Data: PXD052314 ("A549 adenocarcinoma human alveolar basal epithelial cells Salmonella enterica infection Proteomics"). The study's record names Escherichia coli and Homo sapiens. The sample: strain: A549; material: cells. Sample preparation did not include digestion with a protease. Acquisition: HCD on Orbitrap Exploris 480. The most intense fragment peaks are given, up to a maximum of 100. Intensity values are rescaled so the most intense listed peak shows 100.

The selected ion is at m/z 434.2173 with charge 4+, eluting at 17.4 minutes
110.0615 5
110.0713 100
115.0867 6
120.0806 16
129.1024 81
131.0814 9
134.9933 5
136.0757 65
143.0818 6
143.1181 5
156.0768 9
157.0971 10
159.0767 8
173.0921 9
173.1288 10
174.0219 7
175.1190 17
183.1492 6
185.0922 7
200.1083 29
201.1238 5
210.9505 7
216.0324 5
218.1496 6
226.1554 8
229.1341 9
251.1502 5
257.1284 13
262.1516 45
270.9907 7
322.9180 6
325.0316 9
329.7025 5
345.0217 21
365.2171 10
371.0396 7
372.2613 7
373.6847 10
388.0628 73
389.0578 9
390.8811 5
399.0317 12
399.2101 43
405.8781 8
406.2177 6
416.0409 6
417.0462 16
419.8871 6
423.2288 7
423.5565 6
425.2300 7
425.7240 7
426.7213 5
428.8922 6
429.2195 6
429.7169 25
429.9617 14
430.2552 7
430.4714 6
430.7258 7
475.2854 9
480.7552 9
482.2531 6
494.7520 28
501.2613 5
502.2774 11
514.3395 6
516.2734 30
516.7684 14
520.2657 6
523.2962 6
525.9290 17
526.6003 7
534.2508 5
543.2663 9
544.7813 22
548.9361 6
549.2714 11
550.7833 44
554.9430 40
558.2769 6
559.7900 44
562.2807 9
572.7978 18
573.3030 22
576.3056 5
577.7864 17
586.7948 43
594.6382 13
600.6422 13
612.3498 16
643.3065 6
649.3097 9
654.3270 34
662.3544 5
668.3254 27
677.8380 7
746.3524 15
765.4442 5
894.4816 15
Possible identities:
1. ASGFRSRPEPSYHSR [very strong]
Calculated mass: 1732.8394 Da; Error: +0.4 ppm; Explained intensity: 40%; Backbone bonds with an ion: 8 of 14; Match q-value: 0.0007; From protein: Protein Smaug homolog 2 (SAMD4B, Q5PRF9); Protein positions: 155-169; Observed mass: 1732.840 Da; Order not shown by the fragments: G3-E9
Matched peaks: 110.0713 is imm. H | 120.0806 is imm. F | 131.0814 is a2 | 136.0757 is imm. Y | 159.0767 is b2 | 175.1190 is y1 | 200.1083 is y3 2+ | 262.1516 is y2 | 373.6847 is y6 2+ | 399.2101 is y3 | 429.7169 is prec-H2O 4+ | 429.9617 is prec-NH3 4+ | 494.7520 is b9 2+ | 501.2613 is b5-H2O | 525.9290 is y13 3+ | 554.9430 is y14 3+ | 562.2807 is y4 | 577.7864 is b11-H2O 2+ | 586.7948 is b11 2+ | 649.3097 is y5 | 668.3254 is b12 2+ | 677.8380 is y11-NH3 2+ | 746.3524 is y6